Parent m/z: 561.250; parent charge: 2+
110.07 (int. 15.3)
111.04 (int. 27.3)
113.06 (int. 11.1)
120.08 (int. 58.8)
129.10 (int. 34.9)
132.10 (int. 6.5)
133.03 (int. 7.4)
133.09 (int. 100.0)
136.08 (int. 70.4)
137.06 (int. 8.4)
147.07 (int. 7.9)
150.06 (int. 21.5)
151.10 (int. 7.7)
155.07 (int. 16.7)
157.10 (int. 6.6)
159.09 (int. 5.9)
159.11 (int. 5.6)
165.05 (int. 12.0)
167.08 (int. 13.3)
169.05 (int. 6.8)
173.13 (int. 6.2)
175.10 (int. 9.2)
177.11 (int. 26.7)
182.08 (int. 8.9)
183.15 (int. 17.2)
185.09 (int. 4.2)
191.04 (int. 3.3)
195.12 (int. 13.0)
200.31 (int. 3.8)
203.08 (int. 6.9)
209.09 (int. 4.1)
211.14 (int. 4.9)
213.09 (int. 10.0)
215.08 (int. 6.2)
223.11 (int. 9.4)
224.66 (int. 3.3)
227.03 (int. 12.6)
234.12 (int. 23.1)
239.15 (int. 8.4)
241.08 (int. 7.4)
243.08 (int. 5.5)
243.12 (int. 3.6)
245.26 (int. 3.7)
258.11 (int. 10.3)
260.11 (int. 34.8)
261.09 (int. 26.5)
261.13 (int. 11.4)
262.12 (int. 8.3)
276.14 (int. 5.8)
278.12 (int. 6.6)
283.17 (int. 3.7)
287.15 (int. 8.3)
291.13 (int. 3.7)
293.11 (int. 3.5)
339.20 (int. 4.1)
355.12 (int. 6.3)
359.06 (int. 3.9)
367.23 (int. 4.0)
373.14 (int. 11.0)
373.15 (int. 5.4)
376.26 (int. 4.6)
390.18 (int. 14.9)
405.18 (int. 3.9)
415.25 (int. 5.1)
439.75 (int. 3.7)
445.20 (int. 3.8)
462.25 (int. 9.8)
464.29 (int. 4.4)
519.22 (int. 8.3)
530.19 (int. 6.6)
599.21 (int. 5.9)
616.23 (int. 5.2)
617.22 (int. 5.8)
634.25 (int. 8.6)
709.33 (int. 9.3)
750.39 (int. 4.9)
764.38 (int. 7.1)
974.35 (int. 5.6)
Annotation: y1 +M = 150.06; y2 +Q = 278.12; b2 +NF = 262.12; b3 +Q = 390.18; b4 +E = 519.22; b5 +D = 634.25; y2-H2O = 260.11; y2-NH3 = 261.09; b3-NH3 = 373.15; b5-H2O = 616.23; b5-NH3 = 617.22; a2 = 234.12; int(PIQ) = 339.20; int(QED-H2O) = 355.12; int(QED) = 373.14; int(FQE) = 405.18; F immonium = 120.08
Possible peptides:
1. NFQEDPIQM	high
Molecular formula: C48H72N12O17S; Monoisotopic mass: 1120.4859 Da; Share of listed intensity explained: 27%; Bond coverage: 6 of 8; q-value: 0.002; Organism: Homo sapiens; Observed mass: 1120.485 Da

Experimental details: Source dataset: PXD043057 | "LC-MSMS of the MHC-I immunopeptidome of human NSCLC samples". Derived from Homo sapiens. Sample conditions: material: lung tumor tissue; clinical group: non-small cell lung carcinoma; extract: MHC class I immunoprecipitation (W6/32), eluted peptides. No protease was used to prepare these peptides. Analysis was carried out on orbitrap.